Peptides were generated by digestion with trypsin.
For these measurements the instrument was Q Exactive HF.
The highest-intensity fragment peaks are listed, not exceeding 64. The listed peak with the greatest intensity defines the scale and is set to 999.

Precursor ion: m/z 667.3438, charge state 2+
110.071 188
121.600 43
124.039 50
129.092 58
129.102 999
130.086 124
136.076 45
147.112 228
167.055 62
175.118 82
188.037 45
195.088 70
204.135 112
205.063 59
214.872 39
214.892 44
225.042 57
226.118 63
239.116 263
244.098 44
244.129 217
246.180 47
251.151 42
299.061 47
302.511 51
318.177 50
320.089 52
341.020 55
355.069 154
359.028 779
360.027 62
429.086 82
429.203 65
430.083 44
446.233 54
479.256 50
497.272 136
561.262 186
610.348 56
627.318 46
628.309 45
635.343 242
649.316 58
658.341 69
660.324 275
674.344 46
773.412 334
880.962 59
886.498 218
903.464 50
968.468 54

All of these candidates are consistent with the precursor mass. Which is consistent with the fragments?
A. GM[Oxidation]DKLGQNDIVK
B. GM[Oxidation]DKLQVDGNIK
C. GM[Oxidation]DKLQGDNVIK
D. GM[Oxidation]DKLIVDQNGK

Candidate D: GM[Oxidation]DKLIVDQNGK. The number of matched b and y ions is 7 for A, 6 for B, 6 for C and 11 for D.

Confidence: almost certain, 99%
What each peak is: y1 at 147.112, y2 at 204.135, y3 at 318.177, y4 at 446.233, y6 at 660.324, y8 at 886.498, b2 at 205.063, b3 at 320.089, b5 at 561.262, b6 at 674.344, b7 at 773.412, y1-H2O at 129.102, y1-NH3 at 130.086, y4-NH3 at 429.203, b5-CH4SO at 497.272, precursor-CH4SO(2+) at 635.343, precursor-H2O(2+) at 658.341